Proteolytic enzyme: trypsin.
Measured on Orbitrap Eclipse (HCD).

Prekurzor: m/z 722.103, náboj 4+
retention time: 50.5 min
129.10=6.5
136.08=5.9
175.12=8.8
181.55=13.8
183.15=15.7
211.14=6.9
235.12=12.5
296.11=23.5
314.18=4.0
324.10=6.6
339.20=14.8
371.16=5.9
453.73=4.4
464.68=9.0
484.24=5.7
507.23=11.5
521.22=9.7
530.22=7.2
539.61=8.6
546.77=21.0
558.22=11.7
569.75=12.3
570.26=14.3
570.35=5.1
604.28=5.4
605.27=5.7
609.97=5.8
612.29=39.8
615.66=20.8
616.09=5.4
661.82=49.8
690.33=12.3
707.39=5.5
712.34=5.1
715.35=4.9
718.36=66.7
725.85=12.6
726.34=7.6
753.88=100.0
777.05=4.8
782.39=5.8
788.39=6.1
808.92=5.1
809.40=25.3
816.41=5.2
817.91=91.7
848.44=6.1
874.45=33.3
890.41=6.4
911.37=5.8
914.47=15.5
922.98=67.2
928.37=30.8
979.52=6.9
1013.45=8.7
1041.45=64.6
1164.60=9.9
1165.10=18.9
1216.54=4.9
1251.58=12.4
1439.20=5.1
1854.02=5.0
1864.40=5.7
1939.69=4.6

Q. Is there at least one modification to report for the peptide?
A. Yes. Modification list: carbamidomethylation on C1 and carbamidomethylation on C21.

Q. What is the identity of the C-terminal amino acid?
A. Arginine (R)

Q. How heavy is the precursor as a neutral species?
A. 2884.383 Da, from (m/z − 1.00728) × 4.

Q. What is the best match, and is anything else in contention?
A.
#1 C(cam)YPHPGSELPLQALVMGEGTC(cam)EKRR | near certain

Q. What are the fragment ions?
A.
753.88: y13++
817.91: y14++
922.98: y16++
718.36: y12++
1041.45: b9
661.82: y11++
612.29: y10++
874.45: y15++
928.37: b8
809.40: y14-NH3++
296.11: a2
546.77: y9++
615.66: y16+++
1165.10: y21++ isotope
183.15: internal LP-CO
914.47: y16-NH3++
339.20: internal PLQ
570.26: b10++ isotope
725.85: b13++
235.12: internal PH
1251.58: b11
690.33: b12++
569.75: b10++
558.22: b4
1164.60: y21++
521.22: b9++
464.68: b8++
175.12: y1
1013.45: a9
530.22: a4
211.14: internal LP
979.52: y17++
324.10: b2
371.16: internal PGSE
136.08: imm Y
782.39: b14++
605.27: internal PHPGSE
484.24: internal PGSEL
570.35: y4-H2O
808.92: y14-H2O++
453.73: y7++

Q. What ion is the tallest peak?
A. The peak at m/z 753.88 is the ion y13++, which here means the last 13 residues (ALVMGEGTCEKRR), charge 2+.

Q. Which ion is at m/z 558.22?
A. Assignment for m/z 558.22: b4, i.e. the first 4 residues (CYPH), charge 1+.